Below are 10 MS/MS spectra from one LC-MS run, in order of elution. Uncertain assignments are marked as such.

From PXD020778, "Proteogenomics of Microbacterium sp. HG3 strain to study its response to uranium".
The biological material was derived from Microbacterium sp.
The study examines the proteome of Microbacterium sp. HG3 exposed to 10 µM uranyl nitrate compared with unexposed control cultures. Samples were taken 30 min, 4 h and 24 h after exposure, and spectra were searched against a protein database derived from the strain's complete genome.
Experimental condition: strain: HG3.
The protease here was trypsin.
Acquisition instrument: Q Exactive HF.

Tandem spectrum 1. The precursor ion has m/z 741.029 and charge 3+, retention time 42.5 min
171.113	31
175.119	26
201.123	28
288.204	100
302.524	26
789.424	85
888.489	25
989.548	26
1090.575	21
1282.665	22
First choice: HDRLHDNDQTTVTVWDLR
Confidence: 90%
Identified fragments: 175.119 y(1); 201.123 internal TV; 288.204 y(2); 789.424 y(6); 888.489 y(7); 989.548 y(8); 1090.575 y(9)

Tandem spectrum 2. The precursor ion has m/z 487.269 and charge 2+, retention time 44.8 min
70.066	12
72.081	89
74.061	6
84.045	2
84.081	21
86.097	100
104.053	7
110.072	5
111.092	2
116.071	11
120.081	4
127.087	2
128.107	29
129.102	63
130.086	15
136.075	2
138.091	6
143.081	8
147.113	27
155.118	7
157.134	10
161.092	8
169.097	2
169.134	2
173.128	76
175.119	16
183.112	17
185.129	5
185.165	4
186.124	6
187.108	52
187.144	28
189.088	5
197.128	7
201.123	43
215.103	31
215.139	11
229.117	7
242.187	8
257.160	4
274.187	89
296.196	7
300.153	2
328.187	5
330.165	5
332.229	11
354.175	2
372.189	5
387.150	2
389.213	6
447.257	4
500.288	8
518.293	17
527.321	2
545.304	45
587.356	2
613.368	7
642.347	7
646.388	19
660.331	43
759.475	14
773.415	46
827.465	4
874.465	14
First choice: VTLDGVDVR
Confidence: 99%
Identified fragments: 72.081 immonium V; 74.061 immonium T; 86.097 immonium L/I; 173.128 a(2); 175.119 y(1); 183.112 b(2)-H2O; 187.108 internal VD-CO; 187.144 internal TL-CO; 197.128 internal TL-H2O; 201.123 b(2); 215.103 internal VD; 215.139 internal TL; 229.117 internal LD; 257.160 y(2)-NH3; 274.187 y(2); 296.196 b(3)-H2O; 330.165 internal TLD; 372.189 y(3)-NH3; 387.150 internal DGVD; 389.213 y(3); 545.304 y(5); 660.331 y(6); 773.415 y(7); 874.465 y(8)

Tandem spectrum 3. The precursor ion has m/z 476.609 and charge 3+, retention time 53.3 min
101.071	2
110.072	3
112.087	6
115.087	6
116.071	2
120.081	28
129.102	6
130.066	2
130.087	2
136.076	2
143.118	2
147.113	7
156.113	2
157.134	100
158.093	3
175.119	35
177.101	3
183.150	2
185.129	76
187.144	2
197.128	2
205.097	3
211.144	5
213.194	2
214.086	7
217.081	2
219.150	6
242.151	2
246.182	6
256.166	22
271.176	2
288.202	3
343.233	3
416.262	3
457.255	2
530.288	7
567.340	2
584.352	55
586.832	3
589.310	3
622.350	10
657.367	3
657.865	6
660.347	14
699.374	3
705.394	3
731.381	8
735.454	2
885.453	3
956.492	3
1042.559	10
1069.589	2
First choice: LAAIGFRDPAGALR
Confidence: 99%
Identified fragments: 112.087 immonium R-NH3; 120.081 immonium F; 157.134 a(2); 158.093 y(1)-NH3; 175.119 y(1); 177.101 internal GF-CO; 185.129 b(2); 205.097 internal GF; 242.151 internal AIG; 256.166 b(3); 271.176 y(2)-NH3; 288.202 y(2); 416.262 y(4); 530.288 y(10)^2; 584.352 y(6); 586.832 y(11)^2; 622.350 y(12)^2; 657.865 y(13)^2; 699.374 y(7); 1069.589 b(11)

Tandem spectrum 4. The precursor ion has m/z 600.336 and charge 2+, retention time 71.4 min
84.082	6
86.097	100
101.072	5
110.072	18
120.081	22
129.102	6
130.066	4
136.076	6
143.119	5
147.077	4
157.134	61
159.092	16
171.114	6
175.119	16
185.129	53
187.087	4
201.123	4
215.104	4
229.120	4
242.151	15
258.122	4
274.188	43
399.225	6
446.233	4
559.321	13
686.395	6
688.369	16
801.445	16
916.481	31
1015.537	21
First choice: ALVDIEIGDVR
Confidence: 50%
Close rivals: AIVDIEIGDVR - 50%
The I/L forms fit the peaks equally well.
Identified fragments for the leading candidate: 86.097 immonium L/I; 143.119 internal IG-CO; 157.134 a(2); 171.114 internal IG; 175.119 y(1); 185.129 b(2); 201.123 internal DI-CO; 215.104 internal VD; 229.120 internal DI; 274.188 y(2); 399.225 b(4); 446.233 y(4); 559.321 y(5); 688.369 y(6); 801.445 y(7); 916.481 y(8); 1015.537 y(9)

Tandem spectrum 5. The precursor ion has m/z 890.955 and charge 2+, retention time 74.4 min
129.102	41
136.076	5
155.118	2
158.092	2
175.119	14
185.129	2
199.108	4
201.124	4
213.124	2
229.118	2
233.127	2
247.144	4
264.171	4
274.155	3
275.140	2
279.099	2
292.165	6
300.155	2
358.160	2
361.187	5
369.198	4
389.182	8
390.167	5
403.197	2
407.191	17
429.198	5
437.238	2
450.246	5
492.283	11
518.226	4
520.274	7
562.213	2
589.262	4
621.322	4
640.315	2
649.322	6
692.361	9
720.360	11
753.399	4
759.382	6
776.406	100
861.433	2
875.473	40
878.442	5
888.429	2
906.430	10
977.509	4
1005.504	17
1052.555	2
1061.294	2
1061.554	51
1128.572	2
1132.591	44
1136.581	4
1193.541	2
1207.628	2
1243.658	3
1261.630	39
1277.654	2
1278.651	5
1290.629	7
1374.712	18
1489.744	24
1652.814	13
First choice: KYDIEAWVPTQGAFR
Confidence: 99%
Protein match: Serine--tRNA ligase (serS, A0AAD3X2E1)
Identified fragments: 136.076 immonium Y; 158.092 y(1)-NH3; 175.119 y(1); 199.108 internal PT; 201.124 internal DI-CO; 229.118 internal DI; 264.171 a(2); 274.155 b(2)-H2O; 275.140 b(2)-NH3; 279.099 internal YD; 292.165 b(2); 358.160 internal DIE; 389.182 b(3)-H2O; 390.167 b(3)-NH3; 407.191 b(3); 429.198 internal DIEA; 450.246 y(4); 492.283 a(4); 520.274 b(4); 621.322 a(5); 649.322 b(5); 692.361 a(6); 720.360 b(6); 759.382 y(7)-NH3; 776.406 y(7); 875.473 y(8); 878.442 a(7); 888.429 b(7)-H2O; 906.430 b(7); 977.509 a(8); 1005.504 b(8); 1061.554 y(9); 1132.591 y(10); 1261.630 y(11); 1374.712 y(12); 1489.744 y(13); 1652.814 y(14)

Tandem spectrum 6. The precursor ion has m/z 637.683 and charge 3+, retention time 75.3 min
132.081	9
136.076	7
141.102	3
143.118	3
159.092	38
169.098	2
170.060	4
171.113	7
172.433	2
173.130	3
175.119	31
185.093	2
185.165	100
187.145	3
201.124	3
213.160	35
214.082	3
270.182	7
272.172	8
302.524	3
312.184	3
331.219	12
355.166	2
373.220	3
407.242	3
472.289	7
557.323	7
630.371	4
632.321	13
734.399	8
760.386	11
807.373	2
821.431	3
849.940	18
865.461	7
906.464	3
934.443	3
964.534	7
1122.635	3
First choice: VLGSSPAADQLIEAVERR
Confidence: 90%
Identified fragments: 141.102 internal PA-CO; 143.118 internal LG-CO; 169.098 internal PA; 171.113 internal LG; 175.119 y(1); 185.093 internal SP; 185.165 a(2); 213.160 b(2); 270.182 b(3); 331.219 y(2); 557.323 y(9)^2; 630.371 y(5); 734.399 y(13)^2; 821.431 y(15)^2; 849.940 y(16)^2

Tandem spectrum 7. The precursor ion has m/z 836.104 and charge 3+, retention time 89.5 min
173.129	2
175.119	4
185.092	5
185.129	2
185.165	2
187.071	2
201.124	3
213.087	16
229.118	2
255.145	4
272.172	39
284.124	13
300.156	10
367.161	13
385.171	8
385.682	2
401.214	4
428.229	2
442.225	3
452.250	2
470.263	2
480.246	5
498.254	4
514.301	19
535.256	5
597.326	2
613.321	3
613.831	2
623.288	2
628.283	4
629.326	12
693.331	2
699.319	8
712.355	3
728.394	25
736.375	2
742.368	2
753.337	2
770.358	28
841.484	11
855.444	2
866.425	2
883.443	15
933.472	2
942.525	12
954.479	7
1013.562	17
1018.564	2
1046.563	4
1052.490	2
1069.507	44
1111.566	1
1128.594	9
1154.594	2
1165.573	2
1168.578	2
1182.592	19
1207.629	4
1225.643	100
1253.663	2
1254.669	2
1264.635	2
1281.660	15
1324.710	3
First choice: FTQHNAAIADLVPDATIVDLEPR
Confidence: 99%
Identified fragments: 175.119 y(1); 185.092 internal PD-CO; 185.129 internal AI; 187.071 internal AD; 201.124 internal DL-CO; 213.087 internal PD; 229.118 internal DL; 255.145 y(2)-NH3; 272.172 y(2); 284.124 internal PDA; 300.156 internal IAD; 385.171 internal PDAT; 385.682 b(7)^2; 401.214 y(3); 442.225 b(8)^2; 498.254 internal PDATI; 514.301 y(4); 535.256 b(10)^2; 597.326 internal PDATIV; 613.321 y(11)^2; 628.283 b(5); 629.326 y(5); 699.319 b(6); 728.394 y(6); 742.368 a(7); 753.337 b(7)-NH3; 770.358 b(7); 841.484 y(7); 855.444 a(8); 883.443 b(8); 942.525 y(8); 954.479 b(9); 1013.562 y(9); 1069.507 b(10); 1111.566 y(10)-NH3; 1128.594 y(10); 1154.594 a(11); 1165.573 b(11)-NH3; 1182.592 b(11); 1207.629 y(11)-H2O; 1225.643 y(11); 1253.663 a(12); 1254.669 a(12) iso1; 1264.635 b(12)-NH3; 1281.660 b(12); 1324.710 y(12)

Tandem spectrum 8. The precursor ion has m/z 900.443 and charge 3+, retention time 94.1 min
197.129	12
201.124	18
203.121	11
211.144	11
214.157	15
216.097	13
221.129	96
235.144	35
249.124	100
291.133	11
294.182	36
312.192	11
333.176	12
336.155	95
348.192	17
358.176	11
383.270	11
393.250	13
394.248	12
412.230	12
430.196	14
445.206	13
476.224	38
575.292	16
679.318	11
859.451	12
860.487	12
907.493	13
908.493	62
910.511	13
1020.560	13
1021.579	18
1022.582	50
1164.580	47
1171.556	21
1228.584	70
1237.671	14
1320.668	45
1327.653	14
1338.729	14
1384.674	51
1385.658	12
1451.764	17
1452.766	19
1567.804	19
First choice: TAYVSAFDLFSIGVGPSSSHTVGPM[Oxidation]R
Confidence: 90%
Identified fragments: 336.155 b(3); 348.192 internal LFS; 412.230 y(4)-CH4SO; 476.224 y(4); 575.292 y(5); 1164.580 y(12)-CH4SO; 1171.556 y(11); 1228.584 y(12); 1320.668 y(14)-CH4SO; 1327.653 y(13); 1384.674 y(14)

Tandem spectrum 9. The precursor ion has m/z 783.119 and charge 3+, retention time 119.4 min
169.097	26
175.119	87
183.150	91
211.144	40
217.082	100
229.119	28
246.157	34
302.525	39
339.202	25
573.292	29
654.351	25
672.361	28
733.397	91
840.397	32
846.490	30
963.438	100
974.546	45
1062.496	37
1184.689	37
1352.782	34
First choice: IDTATAVLPLPAPLQLGAMTVVR
Confidence: 90%
Identified fragments: 169.097 internal PA; 175.119 y(1); 183.150 internal LP-CO; 211.144 internal LP; 217.082 internal DT; 229.119 b(2); 339.202 internal PLQ; 573.292 b(6); 654.351 b(7)-H2O; 672.361 b(7); 733.397 y(7); 846.490 y(8); 974.546 y(9); 1184.689 y(11); 1352.782 y(13)

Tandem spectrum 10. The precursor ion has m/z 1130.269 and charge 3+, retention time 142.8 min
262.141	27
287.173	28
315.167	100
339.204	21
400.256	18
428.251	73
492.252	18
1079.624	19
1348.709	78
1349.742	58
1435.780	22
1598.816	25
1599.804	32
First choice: ASGVIPQISIIMGPAAGGAVYSPALTDFVIMVDK
Confidence: 45%
Close rivals: ASGVIPQISLIMGPAAGGAVYSPALTDFVIMVDK - 15%
The I/L forms fit the peaks equally well.
Identified fragments for the leading candidate: 262.141 y(2); 287.173 a(4); 315.167 b(4); 339.204 internal IPQ; 400.256 a(5); 428.251 b(5); 492.252 y(4); 1348.709 y(12); 1598.816 y(14)